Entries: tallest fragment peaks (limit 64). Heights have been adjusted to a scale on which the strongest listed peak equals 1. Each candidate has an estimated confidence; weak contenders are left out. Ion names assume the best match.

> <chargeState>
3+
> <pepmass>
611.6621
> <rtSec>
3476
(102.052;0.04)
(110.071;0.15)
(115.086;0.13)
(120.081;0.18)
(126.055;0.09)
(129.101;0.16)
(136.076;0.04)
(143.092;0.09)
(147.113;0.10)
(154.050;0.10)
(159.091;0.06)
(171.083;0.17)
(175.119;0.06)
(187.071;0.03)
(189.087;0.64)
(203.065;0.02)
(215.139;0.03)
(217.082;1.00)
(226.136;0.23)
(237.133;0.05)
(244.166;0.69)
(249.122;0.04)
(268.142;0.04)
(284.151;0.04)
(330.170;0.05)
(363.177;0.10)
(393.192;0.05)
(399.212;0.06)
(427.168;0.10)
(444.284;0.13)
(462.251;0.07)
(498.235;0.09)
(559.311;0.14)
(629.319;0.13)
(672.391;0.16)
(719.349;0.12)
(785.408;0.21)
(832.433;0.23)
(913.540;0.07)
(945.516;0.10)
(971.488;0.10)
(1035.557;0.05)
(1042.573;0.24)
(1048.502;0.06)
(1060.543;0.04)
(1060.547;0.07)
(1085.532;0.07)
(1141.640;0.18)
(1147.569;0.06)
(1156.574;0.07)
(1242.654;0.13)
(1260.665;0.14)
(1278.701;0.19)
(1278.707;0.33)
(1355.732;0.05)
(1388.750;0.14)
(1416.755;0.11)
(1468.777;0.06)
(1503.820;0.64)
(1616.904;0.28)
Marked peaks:
mz,ion
147.11,y1 +K
244.17,y2 +P
444.28,y4 +SL
559.31,y5 +D
672.39,y6 +L
913.54,y8 +QL
1042.57,y9 +E
1141.64,y10 +V
1278.71,y11 +H
1503.82,y13 +PQ
1616.90,y14 +L
217.08,b2 +SE
330.17,b3 +L
1048.50,b9
129.10,y1-H2O
1388.75,y12-H2O
629.32,b11-NH3²⁺
189.09,a2
203.07,internal DS
237.13,internal HV
363.18,internal PQH
719.35,internal PQHVEQ
110.07,H immonium
Ranking:
1. SELPQHVEQLLDSLPK - 0.99
Modified residues: none; Molecular formula: C81H133N21O27; Monoisotopic mass: 1831.9680 Da; Precursor mass error: -1.9 ppm; Matched intensity: 62%; Bonds covered: 12 of 15; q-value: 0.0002; Measured neutral mass: 1831.964 Da
Further peaks fit a co-eluting peptide: AANDSFAANWGVMVSHR (3+, m/z 611.62): y1 175.12, y3 399.21, y7 785.41, y8 971.49, y9 1085.53, y10 1156.57

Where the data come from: Protease used: trypsin.